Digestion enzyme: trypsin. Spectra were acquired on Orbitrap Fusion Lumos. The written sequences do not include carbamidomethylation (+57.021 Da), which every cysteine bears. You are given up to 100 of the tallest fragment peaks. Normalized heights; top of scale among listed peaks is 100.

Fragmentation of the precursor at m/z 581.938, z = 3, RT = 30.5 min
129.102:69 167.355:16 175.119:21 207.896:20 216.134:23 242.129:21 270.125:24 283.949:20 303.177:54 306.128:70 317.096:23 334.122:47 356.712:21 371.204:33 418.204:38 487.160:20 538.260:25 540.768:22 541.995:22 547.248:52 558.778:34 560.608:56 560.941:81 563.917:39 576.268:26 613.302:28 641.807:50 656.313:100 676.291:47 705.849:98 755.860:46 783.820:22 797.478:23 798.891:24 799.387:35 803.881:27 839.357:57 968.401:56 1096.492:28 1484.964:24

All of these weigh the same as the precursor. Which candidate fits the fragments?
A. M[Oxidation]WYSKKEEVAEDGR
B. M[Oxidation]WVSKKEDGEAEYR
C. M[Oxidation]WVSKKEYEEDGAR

Answer C: M[Oxidation]WVSKKEYEEDGAR. The b and y ions that match come to 5 for A, 9 for B and 12 for C.

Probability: 0.99
Fragment matches: y1 +R = 175.119 | y3 +GA = 303.177 | y4 +D = 418.204 | y5 +E = 547.248 | y6 +E = 676.291 | y7 +Y = 839.357 | y8 +E = 968.401 | y9 +K = 1096.492 | y11++ +SK = 656.313 | y12++ +V = 705.849 | y13++ +W = 798.891 | b2 +M[Oxidation]W = 334.122 | b2-CH4SO = 270.125 | a2 = 306.128 | p-CH4SO+++ = 560.608 | p-NH3+++ = 576.268 | internal SK = 216.134 | p-CH4SO+++ 13C = 560.941 | y13++ 13C = 799.387